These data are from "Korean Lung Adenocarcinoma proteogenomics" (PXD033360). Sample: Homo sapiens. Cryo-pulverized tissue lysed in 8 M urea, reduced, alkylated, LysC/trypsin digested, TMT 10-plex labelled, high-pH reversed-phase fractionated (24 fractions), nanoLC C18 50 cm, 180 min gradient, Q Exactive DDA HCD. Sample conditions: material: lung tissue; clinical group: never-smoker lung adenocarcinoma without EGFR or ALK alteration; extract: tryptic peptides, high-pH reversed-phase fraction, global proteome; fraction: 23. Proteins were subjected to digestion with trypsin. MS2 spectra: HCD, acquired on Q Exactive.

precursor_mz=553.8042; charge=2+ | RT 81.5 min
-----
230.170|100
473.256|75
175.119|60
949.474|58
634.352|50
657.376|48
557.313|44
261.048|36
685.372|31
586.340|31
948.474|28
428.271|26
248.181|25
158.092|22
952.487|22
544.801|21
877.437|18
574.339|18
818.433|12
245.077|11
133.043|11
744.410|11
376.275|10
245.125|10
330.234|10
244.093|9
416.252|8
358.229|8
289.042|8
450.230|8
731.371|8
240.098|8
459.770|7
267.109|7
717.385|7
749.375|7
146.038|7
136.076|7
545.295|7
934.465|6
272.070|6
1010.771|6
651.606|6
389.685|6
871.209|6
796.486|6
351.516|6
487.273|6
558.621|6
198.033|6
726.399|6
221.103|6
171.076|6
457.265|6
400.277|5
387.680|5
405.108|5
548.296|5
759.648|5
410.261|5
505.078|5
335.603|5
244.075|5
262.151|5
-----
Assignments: 175.119 (y1 +R) | 262.151 (y2 +S) | 450.230 (y4 +ST) | 634.352 (y6 +LA) | 749.375 (y7 +D) | 358.229 (b1 +[+229.1629]-Q) | 473.256 (b2 +D) | 586.340 (b3 +L) | 657.376 (b4 +A) | 744.410 (b5 +S) | 158.092 (y1-17) | 245.125 (y2-17) | 731.371 (y7-18) | 726.399 (b5-18) | 330.234 (a1) | 544.801 (parent-18^2) | 545.295 (parent-17^2) | 230.170 (tag ion)
Interpretation: [+229.1629]-QDLASTSR
Reliability: 0.99
Molecular formula: C42[13C]4H80N13[15N]O17
Theoretical neutral mass: 1105.5930 Da
Matched intensity: 47%
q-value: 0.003
Species: Homo sapiens
Measured neutral mass: 1105.594 Da
Peptide ends: one end was not made by the enzyme
Residues whose order the peaks leave open: none